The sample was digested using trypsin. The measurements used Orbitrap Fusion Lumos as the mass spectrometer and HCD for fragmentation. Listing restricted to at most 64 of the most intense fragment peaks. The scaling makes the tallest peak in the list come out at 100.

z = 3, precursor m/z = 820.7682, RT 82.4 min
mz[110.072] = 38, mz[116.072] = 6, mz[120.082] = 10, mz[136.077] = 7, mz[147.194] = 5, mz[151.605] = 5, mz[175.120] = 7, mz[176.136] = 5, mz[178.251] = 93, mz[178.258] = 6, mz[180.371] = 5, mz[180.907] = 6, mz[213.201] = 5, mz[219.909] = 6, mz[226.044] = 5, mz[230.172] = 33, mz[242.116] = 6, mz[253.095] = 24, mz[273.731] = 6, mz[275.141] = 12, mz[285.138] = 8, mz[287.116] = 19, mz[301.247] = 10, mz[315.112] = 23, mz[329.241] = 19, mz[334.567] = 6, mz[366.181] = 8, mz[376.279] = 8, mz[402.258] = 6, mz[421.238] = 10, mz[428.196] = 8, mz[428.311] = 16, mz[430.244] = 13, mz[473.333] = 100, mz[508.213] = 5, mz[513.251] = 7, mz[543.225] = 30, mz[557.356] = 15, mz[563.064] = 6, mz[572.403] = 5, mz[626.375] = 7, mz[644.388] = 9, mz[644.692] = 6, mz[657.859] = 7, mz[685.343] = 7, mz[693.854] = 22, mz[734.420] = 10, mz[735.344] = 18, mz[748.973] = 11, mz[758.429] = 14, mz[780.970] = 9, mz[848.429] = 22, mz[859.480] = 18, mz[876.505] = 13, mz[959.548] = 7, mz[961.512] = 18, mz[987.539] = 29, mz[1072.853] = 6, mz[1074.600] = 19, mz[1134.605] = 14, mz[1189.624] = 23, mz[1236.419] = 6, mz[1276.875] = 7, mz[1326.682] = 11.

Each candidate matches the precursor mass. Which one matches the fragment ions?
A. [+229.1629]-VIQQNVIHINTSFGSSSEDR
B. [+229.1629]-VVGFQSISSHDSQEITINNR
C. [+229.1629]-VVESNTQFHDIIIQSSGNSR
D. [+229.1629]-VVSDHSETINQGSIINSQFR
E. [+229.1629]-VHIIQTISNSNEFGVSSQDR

Choose C, [+229.1629]-VVESNTQFHDIIIQSSGNSR.

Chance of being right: 0.99
Fragment matches:
| m/z | ion |
|---|---|
| 110.07 | imm. H |
| 230.17 | whole tag |
| 987.54 | b7 |
| 1189.62 | y11 |
| 693.85 | b10(2+) |
| 848.43 | y8 |
| 1074.60 | y10 |
| 329.24 | b1 |
| 735.34 | y7 |
| 859.48 | b6 |
| 961.51 | y9 |
| 428.31 | b2 |
| 557.36 | b3 |
| 758.43 | b5 |
| 1134.61 | b8 |
| 1326.68 | y12 |
| 301.25 | a1 |
| 120.08 | imm. F |
| 644.39 | b4 |
| 366.18 | int(HDI) |
| 959.55 | a7 |
| 513.25 | int(FHDI) |
| 175.12 | y1 |
| 685.34 | b10-17(2+) |
| 626.38 | b4-18 |